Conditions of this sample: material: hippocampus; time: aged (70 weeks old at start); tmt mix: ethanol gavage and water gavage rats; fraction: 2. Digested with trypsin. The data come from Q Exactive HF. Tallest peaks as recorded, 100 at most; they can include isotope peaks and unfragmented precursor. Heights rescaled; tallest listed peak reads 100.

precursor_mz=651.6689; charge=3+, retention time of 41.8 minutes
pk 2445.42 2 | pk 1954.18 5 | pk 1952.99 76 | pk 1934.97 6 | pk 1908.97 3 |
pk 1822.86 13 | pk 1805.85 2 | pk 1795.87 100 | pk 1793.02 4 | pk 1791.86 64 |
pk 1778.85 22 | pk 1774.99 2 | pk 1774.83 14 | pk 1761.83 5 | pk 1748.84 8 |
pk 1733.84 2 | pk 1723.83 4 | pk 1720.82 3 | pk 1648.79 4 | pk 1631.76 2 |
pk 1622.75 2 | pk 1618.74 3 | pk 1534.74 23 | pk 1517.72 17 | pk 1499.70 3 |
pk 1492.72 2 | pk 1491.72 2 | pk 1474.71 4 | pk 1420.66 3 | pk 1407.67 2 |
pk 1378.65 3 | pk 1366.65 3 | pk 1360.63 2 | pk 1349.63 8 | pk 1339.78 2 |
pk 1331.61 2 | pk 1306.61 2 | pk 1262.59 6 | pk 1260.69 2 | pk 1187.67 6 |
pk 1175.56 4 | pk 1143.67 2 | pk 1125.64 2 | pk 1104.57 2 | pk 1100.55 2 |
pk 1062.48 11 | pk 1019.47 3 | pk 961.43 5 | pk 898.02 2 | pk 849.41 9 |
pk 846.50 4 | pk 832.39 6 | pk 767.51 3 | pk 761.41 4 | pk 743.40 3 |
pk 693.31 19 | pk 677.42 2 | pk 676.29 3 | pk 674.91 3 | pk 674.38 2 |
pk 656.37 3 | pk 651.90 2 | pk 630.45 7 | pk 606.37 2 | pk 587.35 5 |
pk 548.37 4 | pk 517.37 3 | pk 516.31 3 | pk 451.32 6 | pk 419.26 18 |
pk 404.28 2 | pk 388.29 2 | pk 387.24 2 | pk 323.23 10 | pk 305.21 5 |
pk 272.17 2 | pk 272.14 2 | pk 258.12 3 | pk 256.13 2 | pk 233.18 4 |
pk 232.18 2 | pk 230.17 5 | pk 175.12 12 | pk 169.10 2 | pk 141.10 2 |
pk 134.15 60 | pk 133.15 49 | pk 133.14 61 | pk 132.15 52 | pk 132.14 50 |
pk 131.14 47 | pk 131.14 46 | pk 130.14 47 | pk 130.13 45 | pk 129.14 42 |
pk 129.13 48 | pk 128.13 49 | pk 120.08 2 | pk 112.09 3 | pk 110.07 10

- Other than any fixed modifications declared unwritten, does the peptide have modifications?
  Yes, the peptide carries a TMTpro tag on the N-terminus and carbamidomethylation on C11.

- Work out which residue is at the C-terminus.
  Arginine (R).

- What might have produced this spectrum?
  (tmtpro)-NPASSLTERPC(cam)FNR (high)

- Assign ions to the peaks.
    112.09 R-NH3 immonium
  120.08 F immonium
  128.13 reporter ion
  129.13 reporter ion
  129.14 reporter ion
  130.13 reporter ion
  130.14 reporter ion
  131.14 reporter ion
  131.14 reporter ion
  132.14 reporter ion
  132.15 reporter ion
  133.14 reporter ion
  133.15 reporter ion
  134.15 reporter ion
  175.12 y1
  256.13 int PAS
  272.14 y2-NH3
  305.21 tag ion
  419.26 b1
  516.31 b2
  587.35 b3
  656.37 b4-H2O
  674.38 b4
  676.29 y5-NH3
  693.31 y5
  743.40 b5-H2O
  761.41 b5
  832.39 y6-NH3
  849.41 y6
  961.43 y7-NH3
  1062.48 y8-NH3
  1175.56 y9-NH3
  1260.69 b9
  1262.59 y10-NH3
  1349.63 y11-NH3
  1366.65 y11
  1420.66 y12-NH3
  1517.72 y13-NH3
  1534.74 y13
  1952.99 p

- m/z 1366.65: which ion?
  The peak at m/z 1366.65 is y11: the last 11 residues (SSLTERPCFNR), charge 1+.

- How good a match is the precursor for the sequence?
  The calculated m/z comes out at 651.6692, for an error of -0.5 ppm.

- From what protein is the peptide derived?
  Ankrd40 protein (Ankrd40, A0A9K3Y7U6), residues 343 to 356.

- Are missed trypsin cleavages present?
  The peptide contains none.